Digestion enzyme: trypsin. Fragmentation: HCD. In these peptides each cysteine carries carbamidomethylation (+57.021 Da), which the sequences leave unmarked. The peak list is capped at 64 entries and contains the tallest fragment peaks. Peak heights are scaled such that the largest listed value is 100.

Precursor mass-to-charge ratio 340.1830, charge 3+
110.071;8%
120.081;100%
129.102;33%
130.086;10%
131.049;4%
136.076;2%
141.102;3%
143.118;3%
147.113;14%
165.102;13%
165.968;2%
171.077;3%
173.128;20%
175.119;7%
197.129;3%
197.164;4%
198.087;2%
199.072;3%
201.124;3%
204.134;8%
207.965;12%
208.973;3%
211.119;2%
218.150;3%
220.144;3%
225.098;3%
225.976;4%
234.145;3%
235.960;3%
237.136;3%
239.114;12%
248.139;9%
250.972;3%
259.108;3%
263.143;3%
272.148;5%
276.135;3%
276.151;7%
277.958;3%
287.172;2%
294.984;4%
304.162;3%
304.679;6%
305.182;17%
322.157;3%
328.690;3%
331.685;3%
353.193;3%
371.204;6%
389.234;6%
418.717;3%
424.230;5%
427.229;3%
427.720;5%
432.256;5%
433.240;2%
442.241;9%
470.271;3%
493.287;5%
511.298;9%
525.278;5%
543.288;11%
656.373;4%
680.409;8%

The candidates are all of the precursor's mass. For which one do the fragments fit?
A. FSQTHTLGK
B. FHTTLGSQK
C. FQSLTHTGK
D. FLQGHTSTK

C, peptide FQSLTHTGK. b and y ions with a match: 4 for A, 1 for B, 9 for C and 1 for D.

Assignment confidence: almost certain, 99%
Ion assignments: H immonium at 110.071, F immonium at 120.081, y1-H2O at 129.102, y1-NH3 at 130.086, y1 at 147.113, int. SL-CO at 173.128, int. SL at 201.124, y2 at 204.134, int. TH-CO at 211.119, int. TH at 239.114, a2 at 248.139, b2-NH3 at 259.108, y5-H2O++ at 263.143, y5++ at 272.148, b2 at 276.135, y3-H2O at 287.172, y3 at 305.182, y6++ at 328.690, y4-H2O at 424.230, y8-H2O++ at 427.229, y8-NH3++ at 427.720, y4 at 442.241, y5-H2O at 525.278, y5 at 543.288, y6 at 656.373